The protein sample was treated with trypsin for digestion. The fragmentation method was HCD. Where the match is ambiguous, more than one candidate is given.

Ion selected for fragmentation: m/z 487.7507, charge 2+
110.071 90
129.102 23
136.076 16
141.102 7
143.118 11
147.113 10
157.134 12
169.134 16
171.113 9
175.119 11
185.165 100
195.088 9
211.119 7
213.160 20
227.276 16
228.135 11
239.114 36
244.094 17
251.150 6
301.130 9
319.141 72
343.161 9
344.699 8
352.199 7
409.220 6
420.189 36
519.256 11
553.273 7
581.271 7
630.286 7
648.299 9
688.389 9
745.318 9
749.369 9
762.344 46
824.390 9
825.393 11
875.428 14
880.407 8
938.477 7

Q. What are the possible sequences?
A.
1. VLNEVTHY	99%

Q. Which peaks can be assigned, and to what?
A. 110.071 is immonium H | 136.076 is immonium Y | 185.165 is a2 | 211.119 is internal TH-CO | 213.160 is b2 | 228.135 is internal LN | 239.114 is internal TH | 244.094 is internal NE | 301.130 is y2-H2O | 319.141 is y2 | 343.161 is internal NEV | 420.189 is y3 | 519.256 is y4 | 630.286 is y5-H2O | 648.299 is y5 | 745.318 is y6-NH3 | 762.344 is y6 | 875.428 is y7

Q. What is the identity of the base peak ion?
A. Peak m/z 185.165 -> a2: the first 2 residues (VL), charge 1+, minus CO.

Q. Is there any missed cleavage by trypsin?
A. Missed cleavages: none.

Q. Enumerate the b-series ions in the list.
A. b2.

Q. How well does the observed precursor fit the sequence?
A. Calculated m/z 487.7507 implies an error of -0.1 ppm.